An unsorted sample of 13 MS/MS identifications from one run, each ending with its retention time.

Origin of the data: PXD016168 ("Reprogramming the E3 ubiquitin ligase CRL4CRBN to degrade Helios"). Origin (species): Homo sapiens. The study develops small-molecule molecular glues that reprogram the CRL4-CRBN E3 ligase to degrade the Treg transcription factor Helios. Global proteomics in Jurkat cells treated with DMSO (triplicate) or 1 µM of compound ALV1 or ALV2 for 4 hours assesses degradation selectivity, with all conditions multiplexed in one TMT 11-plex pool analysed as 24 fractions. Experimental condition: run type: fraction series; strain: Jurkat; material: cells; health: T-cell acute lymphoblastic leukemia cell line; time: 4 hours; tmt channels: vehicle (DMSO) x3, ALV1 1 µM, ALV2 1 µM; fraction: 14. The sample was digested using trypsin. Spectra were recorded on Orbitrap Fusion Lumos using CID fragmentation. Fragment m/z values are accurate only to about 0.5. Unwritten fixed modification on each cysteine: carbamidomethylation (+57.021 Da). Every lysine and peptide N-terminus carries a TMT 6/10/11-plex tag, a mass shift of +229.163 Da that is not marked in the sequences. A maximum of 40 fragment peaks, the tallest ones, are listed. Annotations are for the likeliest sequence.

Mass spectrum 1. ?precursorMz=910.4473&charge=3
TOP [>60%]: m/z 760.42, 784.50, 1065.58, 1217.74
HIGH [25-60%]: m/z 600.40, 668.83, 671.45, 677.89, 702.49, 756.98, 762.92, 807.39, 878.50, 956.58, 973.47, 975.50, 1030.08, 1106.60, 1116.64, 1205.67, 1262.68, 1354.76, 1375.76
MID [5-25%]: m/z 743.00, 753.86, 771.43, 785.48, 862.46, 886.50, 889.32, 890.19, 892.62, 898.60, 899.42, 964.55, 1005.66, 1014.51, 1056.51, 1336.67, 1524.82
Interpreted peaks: y5 600.40, y6 +A 671.45, y7 +L 784.50, y9 +GD 956.58, y10 +C 1116.64, y11 +T 1217.74, y12 +H 1354.76, y12(2+) 677.89, y14 +GL 1524.82, y14(2+) 762.92, y18(2+) 1014.51, b4 702.49, b5 +C 862.46, b6 +L 975.50, b7 +M 1106.60, b8 +V 1205.67, b9 +G 1262.68, b10 +L 1375.76, b11(2+) +H 756.98, b12(2+) +T 807.39, b15(2+) +CGD 973.47, b16(2+) +L 1030.08, b17(2+) +A 1065.58, y14-H2O(2+) 753.86, y18-H2O(2+) 1005.66, b15-H2O(2+) 964.55, b17-H2O(2+) 1056.51, y7 iso1 785.48
Proposed sequence: DLEDCLMVGLHTCGDLAPNTLR
Estimated confidence: 99%
Retention time: 171.3 min

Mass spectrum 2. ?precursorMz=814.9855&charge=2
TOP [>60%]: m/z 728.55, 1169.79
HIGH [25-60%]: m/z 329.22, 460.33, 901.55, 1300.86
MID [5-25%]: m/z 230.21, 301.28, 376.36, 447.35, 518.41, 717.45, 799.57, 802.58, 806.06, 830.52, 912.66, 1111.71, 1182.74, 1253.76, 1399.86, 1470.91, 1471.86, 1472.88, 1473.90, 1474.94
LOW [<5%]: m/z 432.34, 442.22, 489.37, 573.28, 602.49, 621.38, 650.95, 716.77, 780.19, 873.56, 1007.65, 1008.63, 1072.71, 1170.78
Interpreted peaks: y1 +K 376.36, y2 +A 447.35, y3 +A 518.41, y5 +PI 728.55, y6 +A 799.57, y7 +L 912.66, y8 +C 1072.71, y9 +P 1169.79, y10 +M 1300.86, y10(2+) 650.95, b1 +V 329.22, b2 +M 460.33, b4 +PC 717.45, b5 +L 830.52, b6 +A 901.55, b8 +PI 1111.71, b9 +A 1182.74, b10 +A 1253.76, b2-H2O 442.22, a1 301.28, a2 432.34, a5 802.58, a6 873.56, parent-H2O(2+) 806.06, y9 iso1 1170.78
Proposed sequence: VMPCLAPIAAK
Estimated confidence: 99%
Retention time: 157.8 min

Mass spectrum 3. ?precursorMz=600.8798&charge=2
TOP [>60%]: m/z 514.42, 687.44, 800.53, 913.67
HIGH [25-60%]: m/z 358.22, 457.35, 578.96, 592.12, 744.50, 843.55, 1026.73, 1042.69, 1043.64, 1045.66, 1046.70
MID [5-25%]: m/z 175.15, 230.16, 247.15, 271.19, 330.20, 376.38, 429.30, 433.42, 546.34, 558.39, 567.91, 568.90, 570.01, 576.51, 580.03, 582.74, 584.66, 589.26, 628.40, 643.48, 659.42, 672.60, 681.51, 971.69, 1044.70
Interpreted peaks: y1 +R 175.15, y4 +LLL 514.42, y5 +E 643.48, y6 +T 744.50, y7 +V 843.55, b1 +Q 358.22, b2 +V 457.35, b3 +T 558.39, b4 +E 687.44, b5 +L 800.53, b6 +L 913.67, b7 +L 1026.73, y2-NH3 271.19, a1 330.20, a2 429.30, a4 659.42, parent-H2O(2+) 592.12
Proposed sequence: QVTELLLR
Estimated confidence: 99%
Retention time: 116.1 min

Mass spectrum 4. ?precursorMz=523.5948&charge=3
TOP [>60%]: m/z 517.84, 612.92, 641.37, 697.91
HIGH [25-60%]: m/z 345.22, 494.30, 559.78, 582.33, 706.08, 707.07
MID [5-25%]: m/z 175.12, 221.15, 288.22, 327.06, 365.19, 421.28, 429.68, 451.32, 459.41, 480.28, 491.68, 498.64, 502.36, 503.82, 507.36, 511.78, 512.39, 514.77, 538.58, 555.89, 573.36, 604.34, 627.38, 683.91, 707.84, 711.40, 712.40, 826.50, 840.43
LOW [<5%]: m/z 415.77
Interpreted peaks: y1 +R 175.12, y2 +I 288.22, y3 +Y 451.32, y4 +M 582.33, y5 +E 711.40, y6 +E 840.43, y7(2+) +R 498.64, y8(2+) +N 555.89, y9(2+) +N 612.92, b1 +D 345.22, b2 +N 459.41, b3 +N 573.36, b5(2+) +RE 429.68, b6(2+) +E 494.30, b7(2+) +M 559.78, b8(2+) +Y 641.37, b9(2+) +I 697.91, b4(2+) or y8-H2O(3+) 365.19, parent-H2O(3+) 517.84
Proposed sequence: DNNREEMYIR
Estimated confidence: 99%
Retention time: 22.2 min

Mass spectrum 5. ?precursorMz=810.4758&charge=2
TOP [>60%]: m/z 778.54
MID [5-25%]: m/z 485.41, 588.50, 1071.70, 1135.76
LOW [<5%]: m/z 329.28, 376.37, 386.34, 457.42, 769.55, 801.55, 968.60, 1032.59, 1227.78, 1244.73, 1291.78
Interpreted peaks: y1 +K 376.37, y3 +LV 588.50, y8 1135.76, y10 +GV 1291.78, b1 +V 329.28, b2 +G 386.34, b3 +V 485.41, b8 1032.59, b10 +LV 1244.73
Proposed sequence: VGVPSTM[Oxidation]DLVK
Estimated confidence: 99%
Retention time: 104.6 min

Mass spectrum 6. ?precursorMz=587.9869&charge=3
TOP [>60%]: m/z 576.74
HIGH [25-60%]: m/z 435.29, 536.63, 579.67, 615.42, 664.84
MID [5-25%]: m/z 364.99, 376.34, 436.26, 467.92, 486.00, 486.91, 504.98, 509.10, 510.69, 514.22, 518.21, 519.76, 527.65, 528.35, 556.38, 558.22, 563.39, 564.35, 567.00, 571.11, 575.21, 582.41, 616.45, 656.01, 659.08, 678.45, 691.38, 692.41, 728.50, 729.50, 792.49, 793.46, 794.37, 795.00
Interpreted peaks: y3 +PYR 435.29, y4 +Q 563.39, y5 +Q 691.38, y6 +T 792.49, b4 615.42, b5 +L 728.50, b7(2+) +NQ 486.00, b8(2+) +T 536.63, b10(2+) +QQ 664.84, y3 iso1 436.26, b4 iso1 616.45
Proposed sequence: ANSLLNQTQQPYR
Estimated confidence: 99%
Retention time: 61.2 min

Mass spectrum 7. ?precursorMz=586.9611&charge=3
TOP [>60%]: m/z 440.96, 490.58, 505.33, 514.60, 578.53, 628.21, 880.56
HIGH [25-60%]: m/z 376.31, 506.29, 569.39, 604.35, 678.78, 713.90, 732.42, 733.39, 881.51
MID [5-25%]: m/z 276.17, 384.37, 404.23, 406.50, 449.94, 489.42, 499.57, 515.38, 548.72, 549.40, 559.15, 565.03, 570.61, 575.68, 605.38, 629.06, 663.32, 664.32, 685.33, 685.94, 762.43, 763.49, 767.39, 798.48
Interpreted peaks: y3 +DNR 404.23, y4 +T 505.33, y5 +V 604.35, y6 +Q 732.42, b4 767.39, b5 +L 880.56, b6(2+) +F 514.60, b7(2+) +Q 578.53, b8(2+) +V 628.21, b9(2+) +T 678.78, b7-H2O(2+) 569.39
Proposed sequence: EM[Oxidation]FNLFQVTDNR
Estimated confidence: 99%
Retention time: 141.2 min

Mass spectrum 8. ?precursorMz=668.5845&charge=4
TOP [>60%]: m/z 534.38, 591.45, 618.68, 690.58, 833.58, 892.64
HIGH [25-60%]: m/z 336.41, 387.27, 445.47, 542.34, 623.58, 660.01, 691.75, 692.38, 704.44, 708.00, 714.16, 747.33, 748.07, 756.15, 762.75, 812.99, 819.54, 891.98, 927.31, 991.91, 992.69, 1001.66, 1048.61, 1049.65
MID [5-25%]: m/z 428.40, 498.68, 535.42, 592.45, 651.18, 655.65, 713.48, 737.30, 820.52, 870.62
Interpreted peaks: y3 +PDR 387.27, y4 +F 534.38, y5(2+) +H 336.41, y7(2+) +MS 445.47, y10(2+) +LQD 623.58, y12(2+) +QH 756.15, y13(3+) +I 542.34, y15(2+) +ND 927.31, y15(3+) 618.68, b2 +VV 428.40, b3 +Y 591.45, b4 +V 690.58, b5 +E 819.54, b7 +ND 1048.61, b10(2+) +IQH 714.16, b13(2+) +LQD 891.98, b17(3+) 762.75, y4 iso1 535.42, b3 iso1 592.45, b5 iso1 820.52, b7 iso1 1049.65
Proposed sequence: VVYVENDIQHLQDMSHFPDR
Estimated confidence: 99%
Retention time: 163.5 min

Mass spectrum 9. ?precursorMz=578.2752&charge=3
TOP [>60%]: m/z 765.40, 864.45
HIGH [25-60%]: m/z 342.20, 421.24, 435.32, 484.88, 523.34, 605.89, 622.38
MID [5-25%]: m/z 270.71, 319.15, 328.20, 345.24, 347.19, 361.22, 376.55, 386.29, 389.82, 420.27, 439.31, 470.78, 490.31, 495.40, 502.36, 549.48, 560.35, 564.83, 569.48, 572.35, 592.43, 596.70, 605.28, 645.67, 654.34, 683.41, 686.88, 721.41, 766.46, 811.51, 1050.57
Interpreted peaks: y3 +SVR 361.22, y4 +E 490.31, y5 +D 605.28, y6 +C 765.40, y7 +V 864.45, y8 +W 1050.57, y9(2+) +C 605.89, b2 +GV 386.29, b3 +H 523.34, b4 +C 683.41, b4(2+) 342.20, b5(2+) +W 435.32, b6(2+) +V 484.88, b7(2+) +C 564.83, b8(2+) +D 622.38, b9(2+) +E 686.88, y9-H2O(2+) 596.70, b10-H2O(2+) 721.41, a3 495.40, parent-H2O(3+) 572.35, y6 iso1 766.46
Proposed sequence: GVHCWVCDESVR
Estimated confidence: 99%
Retention time: 46.0 min

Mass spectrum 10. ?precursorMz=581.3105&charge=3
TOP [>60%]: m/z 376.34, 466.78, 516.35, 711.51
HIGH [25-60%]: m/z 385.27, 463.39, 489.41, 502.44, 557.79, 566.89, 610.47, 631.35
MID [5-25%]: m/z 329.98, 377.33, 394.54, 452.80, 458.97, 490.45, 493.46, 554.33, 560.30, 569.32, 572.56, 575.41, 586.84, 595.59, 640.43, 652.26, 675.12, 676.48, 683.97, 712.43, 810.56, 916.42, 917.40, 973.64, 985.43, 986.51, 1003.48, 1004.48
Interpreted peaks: y1 +K 376.34, y2 +S 463.39, y3 +F 610.47, y4 +T 711.51, y5 +V 810.56, y6 +Y 973.64, b5(2+) 385.27, b6(2+) +Y 466.78, b7(2+) +V 516.35, b8(2+) +T 566.89, b10(2+) +FS 683.97, b8-H2O(2+) 557.79, b9-H2O(2+) 631.35, b10-H2O(2+) 675.12, b4 or b9(2+) 640.43, parent-H2O(3+) 575.41, y1 iso1 377.33, y4 iso1 712.43
Proposed sequence: GESHEYVTFSK
Estimated confidence: 99%
Retention time: 55.0 min

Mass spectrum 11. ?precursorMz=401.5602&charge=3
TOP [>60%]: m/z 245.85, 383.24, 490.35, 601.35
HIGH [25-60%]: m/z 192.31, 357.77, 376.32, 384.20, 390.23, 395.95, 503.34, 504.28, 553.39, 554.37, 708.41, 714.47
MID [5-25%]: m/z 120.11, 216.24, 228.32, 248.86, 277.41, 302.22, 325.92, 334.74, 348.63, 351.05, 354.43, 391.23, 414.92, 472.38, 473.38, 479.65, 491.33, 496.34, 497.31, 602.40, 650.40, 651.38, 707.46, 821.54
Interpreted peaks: y3 +HAR 383.24, y3(2+) 192.31, y4 +L 496.34, y4(2+) 248.86, y5 +G 553.39, y5(2+) 277.41, y6(2+) +F 351.05, b1 +C 390.23, b2 +L 503.34, b3 +F 650.40, b3(2+) 325.92, b4 +G 707.46, b4(2+) 354.43, b6(2+) +LH 479.65, parent-H2O(3+) 395.95, F immonium 120.11, b1 iso1 391.23
Proposed sequence: CLFGLHAR
Estimated confidence: 99%
Retention time: 62.5 min

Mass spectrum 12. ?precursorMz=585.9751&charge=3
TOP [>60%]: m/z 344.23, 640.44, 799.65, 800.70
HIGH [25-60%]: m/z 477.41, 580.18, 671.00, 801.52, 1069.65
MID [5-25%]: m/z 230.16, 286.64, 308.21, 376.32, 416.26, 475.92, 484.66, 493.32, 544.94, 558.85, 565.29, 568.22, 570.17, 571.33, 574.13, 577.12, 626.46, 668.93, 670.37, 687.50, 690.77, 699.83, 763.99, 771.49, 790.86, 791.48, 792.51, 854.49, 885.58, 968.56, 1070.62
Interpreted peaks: y1 +K 376.32, y2 +T 477.41, y3 +Y 640.44, y4 +M 771.49, y5 +N 885.58, y7 +PS 1069.65, y9(2+) +RD 671.00, b2 +AD 416.26, b3(2+) +R 286.64, b4 +D 687.50, b4(2+) 344.23, b7(2+) +PSN 493.32, b8(2+) +M 558.85, b10(2+) +YT 690.77, b4-NH3 670.37, b6-NH3 854.49, b7-NH3 968.56, parent-H2O(3+) 580.18, y7 iso1 1070.62
Proposed sequence: ADRDPSNMYTK
Estimated confidence: 99%
Retention time: 27.6 min

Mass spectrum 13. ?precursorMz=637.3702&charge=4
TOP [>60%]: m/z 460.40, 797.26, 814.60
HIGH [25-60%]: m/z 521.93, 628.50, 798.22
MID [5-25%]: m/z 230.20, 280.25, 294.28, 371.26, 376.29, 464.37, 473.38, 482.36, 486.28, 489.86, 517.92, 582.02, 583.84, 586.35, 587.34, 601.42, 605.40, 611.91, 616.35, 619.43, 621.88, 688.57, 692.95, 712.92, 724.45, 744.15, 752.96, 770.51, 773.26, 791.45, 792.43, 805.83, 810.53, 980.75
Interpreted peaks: y1 +K 376.29, y4(2+) +SVK 460.40, y5(2+) +D 517.92, y6(2+) +Q 582.02, y8(2+) +VN 688.57, y9(2+) +E 752.96, y10(2+) +D 810.53, y11(3+) +E 583.84, y12(3+) +N 621.88, y13(2+) +P 980.75, b1(2+) +K 294.28, b4(2+) +PNE 464.37, b5(2+) +D 521.93, b6(2+) +E 586.35, b8(2+) +VN 692.95, b10(2+) +QD 814.60, b13(3+) +SVK 724.45, a3 770.51
Proposed sequence: KPNEDEVNQDSVKK
Estimated confidence: 99%
Retention time: 38.3 min